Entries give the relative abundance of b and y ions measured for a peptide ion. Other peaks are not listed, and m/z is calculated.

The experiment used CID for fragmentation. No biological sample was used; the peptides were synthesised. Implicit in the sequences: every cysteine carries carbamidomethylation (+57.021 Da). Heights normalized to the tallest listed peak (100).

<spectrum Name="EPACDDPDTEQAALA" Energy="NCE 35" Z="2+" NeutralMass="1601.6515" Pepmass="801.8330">
<msms>
  <ion m_z="688.224" intensity="22" ann="b6"/>
  <ion m_z="1130.394" intensity="22" ann="b10"/>
  <ion m_z="1258.453" intensity="22" ann="b11"/>
  <ion m_z="1329.490" intensity="22" ann="b12"/>
  <ion m_z="1400.527" intensity="100" ann="b13"/>
</msms>
</spectrum>

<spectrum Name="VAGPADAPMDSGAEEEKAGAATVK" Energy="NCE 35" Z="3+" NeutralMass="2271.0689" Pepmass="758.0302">
<msms>
  <ion m_z="396.224" intensity="1" ann="b5"/>
  <ion m_z="511.251" intensity="2" ann="b6"/>
  <ion m_z="546.325" intensity="1" ann="y6"/>
  <ion m_z="582.288" intensity="3" ann="b7"/>
  <ion m_z="617.362" intensity="1" ann="y7"/>
  <ion m_z="674.341" intensity="8" ann="y14(2+)"/>
  <ion m_z="731.855" intensity="2" ann="y15(2+)"/>
  <ion m_z="797.375" intensity="2" ann="y16(2+)"/>
  <ion m_z="845.901" intensity="100" ann="y17(2+)"/>
  <ion m_z="881.420" intensity="37" ann="y18(2+)"/>
  <ion m_z="925.408" intensity="1" ann="b10"/>
  <ion m_z="938.933" intensity="31" ann="y19(2+)"/>
  <ion m_z="974.452" intensity="12" ann="y20(2+)"/>
  <ion m_z="1022.978" intensity="11" ann="y21(2+)"/>
  <ion m_z="1051.489" intensity="26" ann="y22(2+)"/>
  <ion m_z="1087.008" intensity="3" ann="y23(2+)"/>
</msms>
</spectrum>

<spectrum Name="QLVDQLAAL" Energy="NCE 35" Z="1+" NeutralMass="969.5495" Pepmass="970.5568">
<msms>
  <ion m_z="456.245" intensity="4" ann="b4"/>
  <ion m_z="515.319" intensity="3" ann="y5"/>
  <ion m_z="584.304" intensity="5" ann="b5"/>
  <ion m_z="630.346" intensity="4" ann="y6"/>
  <ion m_z="697.388" intensity="18" ann="b6"/>
  <ion m_z="729.414" intensity="3" ann="y7"/>
  <ion m_z="768.425" intensity="46" ann="b7"/>
  <ion m_z="839.462" intensity="100" ann="b8"/>
  <ion m_z="842.498" intensity="1" ann="y8"/>
</msms>
</spectrum>

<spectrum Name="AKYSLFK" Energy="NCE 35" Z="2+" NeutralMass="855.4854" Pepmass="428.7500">
<msms>
  <ion m_z="147.113" intensity="3" ann="y1"/>
  <ion m_z="200.139" intensity="15" ann="b2"/>
  <ion m_z="294.181" intensity="4" ann="y2"/>
  <ion m_z="363.203" intensity="4" ann="b3"/>
  <ion m_z="393.231" intensity="17" ann="y6(2+)"/>
  <ion m_z="407.265" intensity="3" ann="y3"/>
  <ion m_z="494.297" intensity="13" ann="y4"/>
  <ion m_z="563.319" intensity="2" ann="b5"/>
  <ion m_z="657.361" intensity="100" ann="y5"/>
  <ion m_z="710.387" intensity="7" ann="b6"/>
  <ion m_z="785.456" intensity="1" ann="y6"/>
</msms>
</spectrum>

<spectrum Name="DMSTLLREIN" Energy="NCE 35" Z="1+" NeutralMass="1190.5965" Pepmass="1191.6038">
<msms>
  <ion m_z="548.238" intensity="1" ann="b5"/>
  <ion m_z="661.323" intensity="2" ann="b6"/>
  <ion m_z="757.457" intensity="1" ann="y6"/>
  <ion m_z="817.424" intensity="10" ann="b7"/>
  <ion m_z="858.504" intensity="2" ann="y7"/>
  <ion m_z="945.536" intensity="4" ann="y8"/>
  <ion m_z="946.466" intensity="19" ann="b8"/>
  <ion m_z="1059.550" intensity="96" ann="b9"/>
  <ion m_z="1076.577" intensity="100" ann="y9"/>
</msms>
</spectrum>

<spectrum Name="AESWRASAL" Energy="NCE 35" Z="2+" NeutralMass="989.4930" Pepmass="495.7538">
<msms>
  <ion m_z="201.087" intensity="30" ann="b2"/>
  <ion m_z="203.139" intensity="14" ann="y2"/>
  <ion m_z="259.158" intensity="5" ann="y5(2+)"/>
  <ion m_z="288.119" intensity="5" ann="b3"/>
  <ion m_z="290.171" intensity="3" ann="y3"/>
  <ion m_z="315.653" intensity="3" ann="b5(2+)"/>
  <ion m_z="351.172" intensity="2" ann="b6(2+)"/>
  <ion m_z="361.208" intensity="9" ann="y4"/>
  <ion m_z="394.688" intensity="6" ann="b7(2+)"/>
  <ion m_z="395.714" intensity="25" ann="y7(2+)"/>
  <ion m_z="430.206" intensity="31" ann="b8(2+)"/>
  <ion m_z="460.235" intensity="11" ann="y8(2+)"/>
  <ion m_z="474.198" intensity="12" ann="b4"/>
  <ion m_z="517.309" intensity="17" ann="y5"/>
  <ion m_z="630.299" intensity="23" ann="b5"/>
  <ion m_z="701.337" intensity="12" ann="b6"/>
  <ion m_z="703.389" intensity="21" ann="y6"/>
  <ion m_z="788.369" intensity="29" ann="b7"/>
  <ion m_z="790.421" intensity="100" ann="y7"/>
  <ion m_z="859.406" intensity="38" ann="b8"/>
</msms>
</spectrum>